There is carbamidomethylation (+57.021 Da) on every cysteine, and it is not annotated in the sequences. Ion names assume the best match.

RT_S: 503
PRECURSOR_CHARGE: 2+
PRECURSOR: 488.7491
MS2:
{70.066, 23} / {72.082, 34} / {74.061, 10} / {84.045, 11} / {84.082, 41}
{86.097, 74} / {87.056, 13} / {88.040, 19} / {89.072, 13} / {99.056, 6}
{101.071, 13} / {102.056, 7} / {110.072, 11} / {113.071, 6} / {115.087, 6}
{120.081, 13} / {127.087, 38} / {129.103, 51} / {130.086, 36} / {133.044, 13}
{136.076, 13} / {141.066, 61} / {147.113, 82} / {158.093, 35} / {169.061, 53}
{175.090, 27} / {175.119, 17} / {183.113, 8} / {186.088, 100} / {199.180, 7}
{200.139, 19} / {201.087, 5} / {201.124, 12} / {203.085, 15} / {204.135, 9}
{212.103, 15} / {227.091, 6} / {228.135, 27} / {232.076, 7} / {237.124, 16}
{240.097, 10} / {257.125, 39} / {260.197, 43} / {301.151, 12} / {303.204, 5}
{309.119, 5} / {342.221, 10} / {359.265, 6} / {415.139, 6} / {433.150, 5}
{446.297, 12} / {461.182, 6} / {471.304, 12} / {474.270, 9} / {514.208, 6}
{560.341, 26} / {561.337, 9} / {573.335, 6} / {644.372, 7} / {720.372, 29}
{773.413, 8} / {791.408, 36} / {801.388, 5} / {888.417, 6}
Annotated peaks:
m/z 147.113: y1 +K
m/z 260.197: y2 +I
m/z 359.265: y3 +V
m/z 446.297: y4 +S
m/z 560.341: y5 +N
m/z 720.372: y6 +C
m/z 791.408: y7 +A
m/z 186.088: b2 +AN
m/z 257.125: b3 +A
m/z 129.103: y1-H2O
m/z 130.086: y1-NH3
m/z 888.417: y8-NH3
m/z 169.061: b2-NH3
m/z 240.097: b3-NH3
m/z 158.093: a2
m/z 232.076: int. AC
m/z 301.151: int. NSV
m/z 433.150: int. ACNS
m/z 461.182: int. CNSV
m/z 72.082: immonium V
m/z 84.082: immonium K-NH3
m/z 86.097: immonium L/I
m/z 87.056: immonium N
m/z 133.044: immonium C(cam)
Call: ANACNSVIK [near certain, 99%]
Formula: C39H69N13O14S
Theoretical neutral mass: 975.4808 Da
Matched intensity: 60%
Bonds covered: 7 of 8
Source protein: Sarcoplasmic/endoplasmic reticulum calcium ATPase 2 (Atp2a2, O55143)
Residues: 468-476
Measured neutral mass: 975.484 Da
Residues whose order the peaks leave open: A1-N2

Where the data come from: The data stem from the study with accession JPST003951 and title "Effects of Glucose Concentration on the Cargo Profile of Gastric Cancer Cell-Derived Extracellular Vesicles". Sample species: Mus musculus. Recorded for this sample: strain: GAN-KP gastric cancer cells; material: extracellular vesicles from conditioned medium. The sample was digested using trypsin. Measurements were performed with Q Exactive as the instrument.